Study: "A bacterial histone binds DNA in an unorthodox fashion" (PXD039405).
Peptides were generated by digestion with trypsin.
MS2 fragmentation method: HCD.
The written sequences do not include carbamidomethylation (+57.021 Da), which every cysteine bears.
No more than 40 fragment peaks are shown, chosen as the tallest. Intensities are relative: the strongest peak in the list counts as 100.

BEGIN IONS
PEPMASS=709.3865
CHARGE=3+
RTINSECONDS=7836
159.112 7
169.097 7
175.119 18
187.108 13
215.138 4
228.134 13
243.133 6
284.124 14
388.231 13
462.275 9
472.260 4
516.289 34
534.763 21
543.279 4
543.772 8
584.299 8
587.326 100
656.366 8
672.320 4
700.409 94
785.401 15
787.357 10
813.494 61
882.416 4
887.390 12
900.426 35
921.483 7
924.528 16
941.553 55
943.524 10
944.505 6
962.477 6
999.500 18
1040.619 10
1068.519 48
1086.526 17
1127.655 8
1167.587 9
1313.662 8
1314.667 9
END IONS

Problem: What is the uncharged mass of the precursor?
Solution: 2125.138 Da, found by subtracting 1.00728 from the m/z and multiplying the difference by 3.

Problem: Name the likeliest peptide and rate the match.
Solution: LPSGSTLEDVSVQLLAQNVR
Reliability: 98%

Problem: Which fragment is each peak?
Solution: internal-VS-CO = 159.112, internal-VS-H2O = 169.097, y1 = 175.119, internal-VS = 187.108, internal-TL = 215.138, internal-VQ = 228.134, internal-LE = 243.133, y3 = 388.231, y4 = 516.289, b6 = 543.279, y5 = 587.326, b7 = 656.366, y6 = 700.409, b8 = 785.401, y7 = 813.494, b9-H2O = 882.416, b9 = 900.426, y8-NH3 = 924.528, y8 = 941.553, b10 = 999.500, y9 = 1040.619, b11-H2O = 1068.519, b11 = 1086.526, y10 = 1127.655, b12-H2O = 1167.587, b13 = 1313.662, b13 iso1 = 1314.667